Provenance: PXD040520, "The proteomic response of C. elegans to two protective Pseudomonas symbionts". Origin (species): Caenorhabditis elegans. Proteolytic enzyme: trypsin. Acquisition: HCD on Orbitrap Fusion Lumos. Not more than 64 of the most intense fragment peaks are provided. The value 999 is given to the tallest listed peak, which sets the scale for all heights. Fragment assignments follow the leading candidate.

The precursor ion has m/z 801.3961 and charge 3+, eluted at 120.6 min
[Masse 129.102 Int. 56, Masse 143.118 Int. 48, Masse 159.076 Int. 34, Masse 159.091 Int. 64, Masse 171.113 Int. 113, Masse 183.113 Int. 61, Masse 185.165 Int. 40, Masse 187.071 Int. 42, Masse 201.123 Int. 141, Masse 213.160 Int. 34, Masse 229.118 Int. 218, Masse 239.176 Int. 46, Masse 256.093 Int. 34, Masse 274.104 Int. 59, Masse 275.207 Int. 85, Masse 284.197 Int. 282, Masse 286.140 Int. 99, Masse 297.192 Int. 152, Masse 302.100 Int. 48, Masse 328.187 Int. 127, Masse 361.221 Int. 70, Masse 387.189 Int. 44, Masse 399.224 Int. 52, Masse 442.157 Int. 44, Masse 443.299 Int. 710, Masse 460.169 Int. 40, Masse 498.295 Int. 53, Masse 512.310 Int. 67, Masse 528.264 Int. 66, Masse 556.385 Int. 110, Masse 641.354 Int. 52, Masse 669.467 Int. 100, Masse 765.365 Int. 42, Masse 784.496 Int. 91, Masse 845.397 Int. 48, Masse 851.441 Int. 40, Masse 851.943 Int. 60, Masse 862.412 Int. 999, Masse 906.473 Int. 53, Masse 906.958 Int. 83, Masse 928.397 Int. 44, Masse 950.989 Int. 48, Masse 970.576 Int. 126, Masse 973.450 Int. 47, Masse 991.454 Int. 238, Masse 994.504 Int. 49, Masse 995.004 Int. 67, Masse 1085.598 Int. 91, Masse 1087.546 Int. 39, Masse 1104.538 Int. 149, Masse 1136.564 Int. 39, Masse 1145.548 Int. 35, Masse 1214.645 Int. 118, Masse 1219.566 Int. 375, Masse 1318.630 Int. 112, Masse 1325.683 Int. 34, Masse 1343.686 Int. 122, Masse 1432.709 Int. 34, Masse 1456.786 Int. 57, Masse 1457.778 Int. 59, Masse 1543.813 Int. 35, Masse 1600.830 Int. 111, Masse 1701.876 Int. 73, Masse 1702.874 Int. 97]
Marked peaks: 129.102 (y1-H2O), 159.076 (int SA), 159.091 (imm(W)), 187.071 (int GE), 201.123 (a2), 229.118 (b2), 256.093 (int GES-H2O), 274.104 (int GES), 275.207 (y2), 286.140 (b3), 297.192 (int PAK), 302.100 (int DGE), 387.189 (int GSLE), 443.299 (y4), 556.385 (y5), 669.467 (y6), 784.496 (y7), 851.441 (y15++), 851.943 (y15++ 13C), 906.473 (y16-H2O++), 906.958 (y16-NH3++), 928.397 (b10-H2O), 950.989 (y17++), 970.576 (y8), 994.504 (y18++), 995.004 (y18++ 13C), 1085.598 (y9), 1087.546 (y20++), 1214.645 (y10), 1325.683 (y11-H2O), 1343.686 (y11), 1456.786 (y12), 1457.778 (y12 13C), 1543.813 (y13), 1600.830 (y14), 1701.876 (y15), 1702.874 (y15 13C)
Call: IDGESAQTGSLEEDWDLLPAKK 99%
Precursor error: +0.7 ppm
Source protein: Calreticulin (crt-1, P27798)
Species: Caenorhabditis elegans
Precursor neutral mass: 2401.166 Da
Residues whose order the peaks leave open: I1-D2, A6-Q7, P19-A20
Probably mixed in: AVLVDLEPGTMDSVR, 2+, precursor 801.41. Ions: 171.113 (b2), 284.197 (b3), 361.221 (y3), 498.295 (b5), 862.412 (y8), 991.454 (y9), 1104.538 (y10), 1219.566 (y11), 1318.630 (y12)